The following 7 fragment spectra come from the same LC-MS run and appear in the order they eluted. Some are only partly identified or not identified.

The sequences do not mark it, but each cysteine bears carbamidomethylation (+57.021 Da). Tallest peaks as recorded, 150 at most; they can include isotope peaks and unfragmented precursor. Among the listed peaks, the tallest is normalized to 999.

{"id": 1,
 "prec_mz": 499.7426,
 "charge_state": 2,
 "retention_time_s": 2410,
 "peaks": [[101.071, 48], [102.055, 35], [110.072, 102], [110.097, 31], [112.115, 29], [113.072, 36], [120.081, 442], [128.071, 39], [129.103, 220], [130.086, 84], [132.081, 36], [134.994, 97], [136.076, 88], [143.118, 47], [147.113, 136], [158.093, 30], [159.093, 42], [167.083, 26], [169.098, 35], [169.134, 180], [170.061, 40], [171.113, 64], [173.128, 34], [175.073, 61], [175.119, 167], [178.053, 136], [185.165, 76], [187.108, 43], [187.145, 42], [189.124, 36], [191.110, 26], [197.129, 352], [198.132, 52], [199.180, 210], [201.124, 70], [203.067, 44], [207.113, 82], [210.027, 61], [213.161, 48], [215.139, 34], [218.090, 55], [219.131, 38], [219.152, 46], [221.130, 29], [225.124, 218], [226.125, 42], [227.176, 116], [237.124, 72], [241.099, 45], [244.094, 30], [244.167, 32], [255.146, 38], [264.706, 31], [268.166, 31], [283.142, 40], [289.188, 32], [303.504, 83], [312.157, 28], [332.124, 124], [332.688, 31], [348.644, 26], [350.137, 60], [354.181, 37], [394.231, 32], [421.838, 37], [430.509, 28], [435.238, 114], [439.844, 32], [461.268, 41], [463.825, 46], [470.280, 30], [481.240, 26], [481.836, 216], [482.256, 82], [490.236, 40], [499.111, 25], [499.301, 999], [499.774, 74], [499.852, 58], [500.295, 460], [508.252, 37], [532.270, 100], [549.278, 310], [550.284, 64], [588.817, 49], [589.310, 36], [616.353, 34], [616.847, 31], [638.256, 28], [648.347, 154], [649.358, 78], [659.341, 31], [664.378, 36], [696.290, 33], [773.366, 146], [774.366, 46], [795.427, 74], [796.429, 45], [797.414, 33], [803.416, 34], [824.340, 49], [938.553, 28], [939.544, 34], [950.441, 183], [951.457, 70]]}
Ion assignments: 175.119 [y1+ +R], 435.238 [y3+ +PY], 549.278 [y4+ +N], 648.347 [y5+ +V], 795.427 [y6+ +F], 203.067 [b2+ +DS], 350.137 [b3+ +F], 158.093 [y1-NH3+], 332.124 [b3-H2O+], 175.073 [a2+], 490.236 [p-H2O++], 120.081 [immonium F], 136.076 [immonium Y], 550.284 [y4+ iso1], 796.429 [y6+ iso1]
Possible peptides:
#1 DSFVNPYR as its M+1 isotope (prob. 98%)
Theoretical neutral mass: 996.4665 Da
Bonds covered: 5 of 7
Protein: Glycoside hydrolase (KB449_08095, A0ABT6TG67)
Protein positions: 192-199

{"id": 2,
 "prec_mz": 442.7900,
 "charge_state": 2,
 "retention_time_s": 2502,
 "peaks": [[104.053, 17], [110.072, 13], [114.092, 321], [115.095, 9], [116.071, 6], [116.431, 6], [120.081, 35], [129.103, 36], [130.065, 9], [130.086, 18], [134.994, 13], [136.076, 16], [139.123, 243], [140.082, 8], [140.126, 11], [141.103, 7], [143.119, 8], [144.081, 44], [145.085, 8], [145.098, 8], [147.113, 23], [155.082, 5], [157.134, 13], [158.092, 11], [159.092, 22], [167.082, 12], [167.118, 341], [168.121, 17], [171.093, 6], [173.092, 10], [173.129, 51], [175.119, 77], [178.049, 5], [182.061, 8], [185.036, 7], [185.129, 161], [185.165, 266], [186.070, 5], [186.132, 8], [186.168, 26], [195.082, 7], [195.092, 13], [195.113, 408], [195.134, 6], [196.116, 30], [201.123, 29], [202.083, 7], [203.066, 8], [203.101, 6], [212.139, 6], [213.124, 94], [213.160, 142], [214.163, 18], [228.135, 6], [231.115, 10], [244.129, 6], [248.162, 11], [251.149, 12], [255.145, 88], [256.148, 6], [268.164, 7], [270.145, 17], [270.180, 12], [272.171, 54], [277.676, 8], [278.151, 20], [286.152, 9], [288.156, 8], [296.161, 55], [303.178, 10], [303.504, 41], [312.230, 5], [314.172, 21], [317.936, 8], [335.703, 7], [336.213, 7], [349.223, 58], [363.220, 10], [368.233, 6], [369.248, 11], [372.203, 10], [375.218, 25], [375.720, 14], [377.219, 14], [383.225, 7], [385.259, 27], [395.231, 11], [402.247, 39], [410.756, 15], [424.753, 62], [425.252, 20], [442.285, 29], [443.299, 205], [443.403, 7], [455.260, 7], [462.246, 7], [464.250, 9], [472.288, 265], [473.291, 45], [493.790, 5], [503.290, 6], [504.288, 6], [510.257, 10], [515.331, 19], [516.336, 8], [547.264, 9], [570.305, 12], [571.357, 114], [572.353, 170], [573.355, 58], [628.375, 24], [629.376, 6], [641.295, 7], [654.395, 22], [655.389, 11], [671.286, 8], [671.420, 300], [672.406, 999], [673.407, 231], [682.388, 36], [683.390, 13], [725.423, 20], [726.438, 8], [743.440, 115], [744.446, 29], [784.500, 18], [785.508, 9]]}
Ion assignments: 175.119 [y1+ +R], 402.247 [y4+ +GLG], 515.331 [y5+ +L], 671.420 [y7+ +GV], 336.213 [y7++], 784.500 [y8+ +L], 213.160 [b2+ +VL], 270.180 [b3+ +G], 369.248 [b4+ +V], 158.092 [y1-NH3+], 654.395 [y7-NH3+], 185.165 [a2+], 186.168 [a2+ iso1], 214.163 [b2+ iso1], 516.336 [y5+ iso1], 785.508 [y8+ iso1]
Possible peptides:
#1 VLGVLGLGR as its M+1 isotope (prob. 99%)
Theoretical neutral mass: 882.5651 Da
Bonds covered: 6 of 8
Protein: D-3-phosphoglycerate dehydrogenase (DFP98_13042, A0A3D9IFM7)
Protein positions: 143-151

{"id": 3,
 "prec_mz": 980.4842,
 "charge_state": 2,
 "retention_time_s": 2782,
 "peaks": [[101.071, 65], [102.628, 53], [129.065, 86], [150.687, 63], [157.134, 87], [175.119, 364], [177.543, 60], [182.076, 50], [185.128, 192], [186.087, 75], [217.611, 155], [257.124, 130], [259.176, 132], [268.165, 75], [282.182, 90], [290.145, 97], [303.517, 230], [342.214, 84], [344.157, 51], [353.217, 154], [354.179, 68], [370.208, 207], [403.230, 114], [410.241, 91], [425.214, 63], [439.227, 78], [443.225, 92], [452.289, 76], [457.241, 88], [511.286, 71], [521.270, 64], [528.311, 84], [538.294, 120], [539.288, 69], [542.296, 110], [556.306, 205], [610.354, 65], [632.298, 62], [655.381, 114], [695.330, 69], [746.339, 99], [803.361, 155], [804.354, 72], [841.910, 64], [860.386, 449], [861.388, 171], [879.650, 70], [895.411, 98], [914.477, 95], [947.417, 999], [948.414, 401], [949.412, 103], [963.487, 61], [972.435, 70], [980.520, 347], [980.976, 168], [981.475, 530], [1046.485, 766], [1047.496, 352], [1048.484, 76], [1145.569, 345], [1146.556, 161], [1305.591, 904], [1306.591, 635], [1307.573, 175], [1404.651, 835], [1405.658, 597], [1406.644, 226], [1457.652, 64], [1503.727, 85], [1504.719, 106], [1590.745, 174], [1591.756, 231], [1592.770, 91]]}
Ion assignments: no assignments
Possible peptides: unknown

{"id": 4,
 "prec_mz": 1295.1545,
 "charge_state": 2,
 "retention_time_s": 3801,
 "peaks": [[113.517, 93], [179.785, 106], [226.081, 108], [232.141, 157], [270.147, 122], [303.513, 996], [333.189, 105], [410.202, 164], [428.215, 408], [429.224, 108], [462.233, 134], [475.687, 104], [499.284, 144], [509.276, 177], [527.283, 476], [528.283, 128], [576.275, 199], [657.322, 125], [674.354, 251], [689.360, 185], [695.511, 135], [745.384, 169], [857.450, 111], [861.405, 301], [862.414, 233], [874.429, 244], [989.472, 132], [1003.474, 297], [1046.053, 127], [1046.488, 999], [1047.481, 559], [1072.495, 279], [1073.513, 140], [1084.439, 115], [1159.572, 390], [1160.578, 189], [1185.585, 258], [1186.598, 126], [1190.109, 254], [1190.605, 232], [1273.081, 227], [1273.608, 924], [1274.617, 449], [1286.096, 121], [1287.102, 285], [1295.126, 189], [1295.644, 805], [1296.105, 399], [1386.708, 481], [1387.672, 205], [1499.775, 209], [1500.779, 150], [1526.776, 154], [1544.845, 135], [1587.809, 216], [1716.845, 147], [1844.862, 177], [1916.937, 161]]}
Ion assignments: 232.141 [y2+ +GR], 333.189 [y3+ +T], 462.233 [y4+ +E], 576.275 [y5+ +N], 689.360 [y6+ +L], 861.405 [y8+ +GD], 989.472 [y9+ +Q], 1046.488 [y10+ +G], 1159.572 [y11+ +L], 1273.608 [y12+ +N], 1386.708 [y13+ +I], 1499.775 [y14+ +L], 270.147 [b2+ +[Acetyl]-LN], 428.215 [b4+ +TG], 527.283 [b5+ +V], 674.354 [b6+ +F], 745.384 [b7+ +A], 874.429 [b8+ +E], 1003.474 [b9+ +E], 410.202 [b4-H2O+], 509.276 [b5-H2O+], 657.322 [b6-NH3+], 1072.495 [b10-H2O+], 1185.585 [b11-H2O+], 1526.776 [b14-NH3+], 528.283 [b5+ iso1], 862.414 [y8+ iso1], 1160.578 [y11+ iso1], 1186.598 [b11-H2O+ iso1], 1274.617 [y12+ iso1], 1500.779 [y14+ iso1]
Possible peptides:
#1 [Acetyl]-LNTGVFAEESLINLGQGDLNETGR (prob. 90%)
Theoretical neutral mass: 2588.2718 Da
Precursor error: +8.7 ppm
Bonds covered: 19 of 23
Protein: Flagellar hook-basal body protein (KB449_35430, A0ABT6TTT5)
Protein positions: 65-88

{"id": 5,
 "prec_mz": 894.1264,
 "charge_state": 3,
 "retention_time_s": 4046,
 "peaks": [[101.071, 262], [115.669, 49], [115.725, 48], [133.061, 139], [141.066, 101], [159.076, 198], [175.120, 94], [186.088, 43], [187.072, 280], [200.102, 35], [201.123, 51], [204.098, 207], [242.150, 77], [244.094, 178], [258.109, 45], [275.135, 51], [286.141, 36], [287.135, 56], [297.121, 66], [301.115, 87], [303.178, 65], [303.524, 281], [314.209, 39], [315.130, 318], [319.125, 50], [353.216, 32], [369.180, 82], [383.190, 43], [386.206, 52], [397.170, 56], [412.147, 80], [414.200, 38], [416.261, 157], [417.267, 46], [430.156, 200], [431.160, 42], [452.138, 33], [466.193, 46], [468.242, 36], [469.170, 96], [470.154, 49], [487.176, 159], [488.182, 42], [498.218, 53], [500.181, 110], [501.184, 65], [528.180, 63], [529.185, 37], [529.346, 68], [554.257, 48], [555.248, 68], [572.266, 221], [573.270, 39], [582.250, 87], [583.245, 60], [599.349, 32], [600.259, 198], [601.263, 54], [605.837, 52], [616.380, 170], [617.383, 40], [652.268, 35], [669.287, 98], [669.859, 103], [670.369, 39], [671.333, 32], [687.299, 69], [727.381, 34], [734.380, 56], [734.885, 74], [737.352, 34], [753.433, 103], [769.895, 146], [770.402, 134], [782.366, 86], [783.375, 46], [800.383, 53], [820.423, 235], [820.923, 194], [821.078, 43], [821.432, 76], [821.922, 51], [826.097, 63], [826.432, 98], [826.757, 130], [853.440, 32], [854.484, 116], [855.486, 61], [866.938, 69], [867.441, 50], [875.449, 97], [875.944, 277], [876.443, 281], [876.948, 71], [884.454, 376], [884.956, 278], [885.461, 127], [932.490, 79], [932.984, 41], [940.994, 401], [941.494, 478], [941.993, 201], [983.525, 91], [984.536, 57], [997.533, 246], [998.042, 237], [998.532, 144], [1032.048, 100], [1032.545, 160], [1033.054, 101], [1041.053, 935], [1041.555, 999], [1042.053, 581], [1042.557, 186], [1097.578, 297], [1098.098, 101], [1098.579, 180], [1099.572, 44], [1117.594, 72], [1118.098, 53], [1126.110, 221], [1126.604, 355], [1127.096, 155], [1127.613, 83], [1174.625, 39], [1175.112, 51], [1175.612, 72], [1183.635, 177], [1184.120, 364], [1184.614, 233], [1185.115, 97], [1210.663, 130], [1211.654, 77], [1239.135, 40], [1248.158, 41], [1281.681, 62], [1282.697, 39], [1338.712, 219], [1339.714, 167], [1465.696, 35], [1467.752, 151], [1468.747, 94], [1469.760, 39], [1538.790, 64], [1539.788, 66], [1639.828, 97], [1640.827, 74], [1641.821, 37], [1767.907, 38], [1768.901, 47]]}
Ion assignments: 175.120 [y1+ +R], 303.178 [y2+ +Q], 416.261 [y3+ +L], 529.346 [y4+ +I], 616.380 [y5+ +S], 753.433 [y6+ +H], 854.484 [y7+ +T], 983.525 [y8+ +E], 1097.578 [y9+ +N], 1210.663 [y10+ +L], 605.837 [y10++], 1281.681 [y11+ +A], 1338.712 [y12+ +G], 669.859 [y12++], 1467.752 [y13+ +E], 734.380 [y13++], 1538.790 [y14+ +A], 769.895 [y14++], 1639.828 [y15+ +T], 820.423 [y15++], 1767.907 [y16+ +Q], 884.454 [y16++], 940.994 [y17++ +I], 997.533 [y18++ +L], 1041.053 [y19++ +S], 1126.110 [y21++ +GI], 1183.635 [y22++ +D], 187.072 [b2+ +N[Deamidated]A], 315.130 [b3+ +Q], 430.156 [b4+ +D], 487.176 [b5+ +G], 600.259 [b6+ +I], 687.299 [b7+ +S], 800.383 [b8+ +L], 599.349 [y5-NH3+], 875.449 [y16-H2O++], 875.944 [y16-NH3++], 932.490 [y17-NH3++], 1032.048 [y19-H2O++], 1032.545 [y19-NH3++], 1117.594 [y21-NH3++], 1174.625 [y22-H2O++], 1175.112 [y22-NH3++], 1239.135 [y23-NH3++], 297.121 [b3-H2O+], 412.147 [b4-H2O+], 469.170 [b5-H2O+], 470.154 [b5-NH3+], 582.250 [b6-H2O+], 583.245 [b6-NH3+], 669.287 [b7-H2O+], 782.366 [b8-H2O+], 159.076 [a2+], 287.135 [a3+], 572.266 [a6+], 200.102 [internal AQ], 201.123 [internal IS], 242.150 [internal IQ], 244.094 [internal QD], 258.109 [internal AEG], 286.141 [internal DGI], 301.115 [internal QDG], 314.209 [internal ISL], 414.200 [internal QDGI], 101.071 [immonium Q], 417.267 [y3+ iso1], 431.160 [b4+ iso1], 488.182 [b5+ iso1], 573.270 [a6+ iso1], 601.263 [b6+ iso1], 617.383 [y5+ iso1], 734.885 [y13++ iso1], 770.402 [y14++ iso1], 783.375 [b8-H2O+ iso1], 820.923 [y15++ iso1], 821.432 [y15++ iso2], 855.486 [y7+ iso1], 876.443 [y16-NH3++ iso1], 876.948 [y16-NH3++ iso2], 884.956 [y16++ iso1], 885.461 [y16++ iso2], 932.984 [y17-NH3++ iso1], 941.494 [y17++ iso1], 941.993 [y17++ iso2], 984.536 [y8+ iso1], 998.042 [y18++ iso1], 1033.054 [y19-NH3++ iso1], 1041.555 [y19++ iso1], 1042.053 [y19++ iso2], 1042.557 [y19++ iso3], 1098.579 [y9+ iso1], 1118.098 [y21-NH3++ iso1], 1126.604 [y21++ iso1], 1127.096 [y21++ iso2], 1175.612 [y22-NH3++ iso1], 1339.714 [y12+ iso1], 1468.747 [y13+ iso1], 1469.760 [y13+ iso2], 1539.788 [y14+ iso1], 1640.827 [y15+ iso1], 1641.821 [y15+ iso2], 1768.901 [y16+ iso1]
Possible peptides:
#1 N[Deamidated]AQDGISLIQTAEGALNETHSILQR (prob. 85%)
#2 NAQ[Deamidated]DGISLIQTAEGALNETHSILQR (prob. 10%)
The peaks do not settle the modification site.
Theoretical neutral mass: 2679.3464 Da
Precursor error: +4.1 ppm
Bonds covered: 23 of 24
Protein: Flagellin (KB449_35815, A0ABT6TU15)
Protein positions: 65-89

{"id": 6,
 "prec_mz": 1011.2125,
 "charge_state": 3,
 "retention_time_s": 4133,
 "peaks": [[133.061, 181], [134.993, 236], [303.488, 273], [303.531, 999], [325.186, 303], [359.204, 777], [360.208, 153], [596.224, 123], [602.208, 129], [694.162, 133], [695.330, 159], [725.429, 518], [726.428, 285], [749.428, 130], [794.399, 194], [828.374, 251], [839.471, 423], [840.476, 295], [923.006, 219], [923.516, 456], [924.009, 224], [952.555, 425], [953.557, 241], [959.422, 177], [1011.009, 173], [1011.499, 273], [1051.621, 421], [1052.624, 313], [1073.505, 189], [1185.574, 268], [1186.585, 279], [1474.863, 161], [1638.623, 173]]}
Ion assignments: 359.204 [y3+ +PSR], 725.429 [y7+], 839.471 [y8+ +N], 952.555 [y9+ +L], 1051.621 [y10+ +V], 1474.863 [y14+], 923.006 [y18++], 828.374 [b7+], 1185.574 [b10+ +PFL], 325.186 [internal PVQ], 602.208 [internal PEEDM], 360.208 [y3+ iso1], 726.428 [y7+ iso1], 840.476 [y8+ iso1], 953.557 [y9+ iso1], 1052.624 [y10+ iso1], 1186.585 [b10+ iso1]
Possible peptides:
#1 ILPEEDMPFLPDGTPVQVVLNPLGVPSR as its M+2 isotope (prob. 90%)
Theoretical neutral mass: 3028.5943 Da
Bonds covered: 8 of 27

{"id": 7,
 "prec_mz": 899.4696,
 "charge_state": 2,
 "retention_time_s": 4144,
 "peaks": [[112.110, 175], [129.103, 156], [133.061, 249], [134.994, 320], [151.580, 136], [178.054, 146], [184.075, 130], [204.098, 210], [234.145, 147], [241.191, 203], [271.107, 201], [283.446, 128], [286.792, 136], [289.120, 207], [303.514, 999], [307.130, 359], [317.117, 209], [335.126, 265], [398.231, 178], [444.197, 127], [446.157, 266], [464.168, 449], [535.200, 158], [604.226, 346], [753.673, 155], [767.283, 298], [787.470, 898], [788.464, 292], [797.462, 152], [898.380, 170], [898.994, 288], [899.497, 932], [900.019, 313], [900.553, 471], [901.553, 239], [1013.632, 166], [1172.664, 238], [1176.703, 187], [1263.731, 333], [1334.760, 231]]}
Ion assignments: 234.145 [y2+ +SK], 787.470 [y9+], 1013.632 [y11+ +LL], 1176.703 [y12+ +Y], 1263.731 [y13+ +S], 1334.760 [y14+ +A], 335.126 [b2+ +[Acetyl]-EY], 464.168 [b3+ +E], 535.200 [b4+ +A], 129.103 [y1-H2O+], 317.117 [b2-H2O+], 446.157 [b3-H2O+], 604.226 [b5-H2O+], 767.283 [b6-H2O+], 307.130 [a2+]
Possible peptides:
#1 [Acetyl]-EYEASYLLGAAAALVSK (prob. 35%)

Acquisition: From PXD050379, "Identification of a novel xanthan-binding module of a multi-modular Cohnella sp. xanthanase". Species sampled: Cohnella sp. Experimental condition: strain: 56 VKM B-36720; genome: JAZDQE000000000; material: culture supernatant (secretome); extract: in-gel tryptic digest. Protease used: trypsin. The measurements used Q Exactive HF as the mass spectrometer and HCD for fragmentation.